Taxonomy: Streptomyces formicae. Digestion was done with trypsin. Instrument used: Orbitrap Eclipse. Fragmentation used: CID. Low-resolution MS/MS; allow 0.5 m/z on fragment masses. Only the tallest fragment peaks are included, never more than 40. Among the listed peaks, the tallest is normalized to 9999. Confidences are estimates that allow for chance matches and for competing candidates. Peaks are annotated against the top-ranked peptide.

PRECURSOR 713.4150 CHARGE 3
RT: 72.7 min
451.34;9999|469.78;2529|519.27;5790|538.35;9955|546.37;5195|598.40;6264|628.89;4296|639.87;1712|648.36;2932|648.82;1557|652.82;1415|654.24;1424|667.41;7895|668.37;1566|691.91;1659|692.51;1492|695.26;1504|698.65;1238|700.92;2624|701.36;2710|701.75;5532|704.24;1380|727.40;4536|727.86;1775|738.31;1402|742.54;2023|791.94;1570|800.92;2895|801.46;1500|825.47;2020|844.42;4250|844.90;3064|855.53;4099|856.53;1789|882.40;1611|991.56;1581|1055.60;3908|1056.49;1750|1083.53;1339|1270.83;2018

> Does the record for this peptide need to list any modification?
Yes - a TMTpro tag on the N-terminus and a TMTpro tag on K16.

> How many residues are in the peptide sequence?
16 residues long.

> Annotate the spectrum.
y1 +K[TMTpro]: 451.34
y2 +S: 538.35
y3 +E: 667.41
y4 +A: 738.31
y5 +S: 825.47
y6 +G: 882.40
y8 +NS: 1083.53
b3 +[TMTpro]-AGI: 546.37
b5 +PV: 742.54
b6 +I: 855.53
b8 +TV: 1055.60
b10(2+) +NS: 628.89
b12(2+) +GS: 701.36
b14(2+) +AE: 800.92
b15(2+) +S: 844.42
b8-H2O(2+): 519.27
b11-H2O(2+): 648.36
b12-H2O(2+): 691.91
b13-H2O(2+): 727.40
b14-H2O(2+): 791.94
y3+i: 668.37
b6+i: 856.53
b8+i: 1056.49

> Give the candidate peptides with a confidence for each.
[TMTpro]-AGIPVITVNSGSAESK[TMTpro] (99%)